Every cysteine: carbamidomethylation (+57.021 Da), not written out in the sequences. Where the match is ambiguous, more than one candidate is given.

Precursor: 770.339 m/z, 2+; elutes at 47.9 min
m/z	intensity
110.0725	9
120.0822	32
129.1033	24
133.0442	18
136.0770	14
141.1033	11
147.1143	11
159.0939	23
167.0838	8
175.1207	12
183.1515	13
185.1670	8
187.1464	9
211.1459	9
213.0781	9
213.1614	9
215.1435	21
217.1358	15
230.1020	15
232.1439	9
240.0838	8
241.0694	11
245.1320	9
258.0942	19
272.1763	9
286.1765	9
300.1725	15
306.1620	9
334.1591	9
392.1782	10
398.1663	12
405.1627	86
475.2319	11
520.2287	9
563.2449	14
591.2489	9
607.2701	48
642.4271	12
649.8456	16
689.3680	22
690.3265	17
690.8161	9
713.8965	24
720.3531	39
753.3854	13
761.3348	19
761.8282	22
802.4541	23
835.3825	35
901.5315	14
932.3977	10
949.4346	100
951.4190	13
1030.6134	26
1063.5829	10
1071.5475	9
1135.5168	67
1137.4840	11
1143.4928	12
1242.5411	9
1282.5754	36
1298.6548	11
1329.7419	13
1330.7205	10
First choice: CPFWNDISQCGR [near certain, 99%]
Calculated mass: 1538.6395 Da | Intensity explained: 58% | Observed mass: 1538.663 Da
Fragment matches:
110.0725	9	?
120.0822	32	Imm-F
129.1033	24	?
133.0442	18	a1
136.0770	14	?
141.1033	11	?
147.1143	11	?
159.0939	23	Imm-W
167.0838	8	?
175.1207	12	y1
183.1515	13	?
185.1670	8	?
187.1464	9	?
211.1459	9	?
213.0781	9	?
213.1614	9	?
215.1435	21	?
217.1358	15	internal-PF-CO
230.1020	15	a2
232.1439	9	y2
240.0838	8	b2-H2O
241.0694	11	?
245.1320	9	internal-PF
258.0942	19	b2
272.1763	9	?
286.1765	9	?
300.1725	15	?
306.1620	9	internal-FW-CO
334.1591	9	internal-FW
392.1782	10	y3
398.1663	12	?
405.1627	86	b3
475.2319	11	?
520.2287	9	y4
563.2449	14	?
591.2489	9	b4
607.2701	48	y5
642.4271	12	?
649.8456	16	?
689.3680	22	?
690.3265	17	y11^2+
690.8161	9	?
713.8965	24	?
720.3531	39	y6
753.3854	13	?
761.3348	19	prec-H2O^2+
761.8282	22	prec-NH3^2+
802.4541	23	?
835.3825	35	y7
901.5315	14	?
932.3977	10	y8-NH3
949.4346	100	y8
951.4190	13	?
1030.6134	26	?
1063.5829	10	?
1071.5475	9	?
1135.5168	67	y9
1137.4840	11	?
1143.4928	12	?
1242.5411	9	?
1282.5754	36	y10
1298.6548	11	?
1329.7419	13	?
1330.7205	10	?

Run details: Sample from Homo sapiens. Experimental condition: strain: HK-2; material: cells; treatment: sodium oxalate. The proteins were cleaved with trypsin. Instrument: Q Exactive (fragmentation by HCD).